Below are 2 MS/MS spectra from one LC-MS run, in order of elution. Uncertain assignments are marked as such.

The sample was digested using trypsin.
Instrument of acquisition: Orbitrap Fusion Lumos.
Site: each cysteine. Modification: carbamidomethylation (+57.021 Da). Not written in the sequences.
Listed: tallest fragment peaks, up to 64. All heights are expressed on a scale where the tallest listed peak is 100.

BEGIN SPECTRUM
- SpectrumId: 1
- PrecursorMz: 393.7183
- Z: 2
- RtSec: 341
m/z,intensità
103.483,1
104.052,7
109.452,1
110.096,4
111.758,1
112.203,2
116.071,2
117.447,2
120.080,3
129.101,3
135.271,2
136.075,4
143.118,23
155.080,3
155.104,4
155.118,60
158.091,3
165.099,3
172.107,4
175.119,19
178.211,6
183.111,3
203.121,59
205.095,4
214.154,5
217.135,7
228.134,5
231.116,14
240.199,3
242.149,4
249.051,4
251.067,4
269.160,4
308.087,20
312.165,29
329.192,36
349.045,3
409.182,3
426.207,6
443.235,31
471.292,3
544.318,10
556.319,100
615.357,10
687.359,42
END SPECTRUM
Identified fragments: nothing assigned
Peptide: unassigned

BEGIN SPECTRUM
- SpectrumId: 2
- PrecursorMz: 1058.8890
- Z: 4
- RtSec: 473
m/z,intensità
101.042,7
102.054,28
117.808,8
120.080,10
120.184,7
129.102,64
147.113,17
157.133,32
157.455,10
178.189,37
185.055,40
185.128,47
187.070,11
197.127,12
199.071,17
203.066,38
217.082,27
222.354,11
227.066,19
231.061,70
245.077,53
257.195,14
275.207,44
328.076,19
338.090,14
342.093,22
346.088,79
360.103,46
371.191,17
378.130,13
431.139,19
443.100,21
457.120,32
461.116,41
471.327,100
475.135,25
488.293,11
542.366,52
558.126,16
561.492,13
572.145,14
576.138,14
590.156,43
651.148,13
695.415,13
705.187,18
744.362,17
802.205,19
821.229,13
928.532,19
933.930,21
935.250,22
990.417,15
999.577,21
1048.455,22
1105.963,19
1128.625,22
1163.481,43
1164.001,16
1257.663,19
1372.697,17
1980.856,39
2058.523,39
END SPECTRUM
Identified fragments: nothing assigned
Peptide: no confident match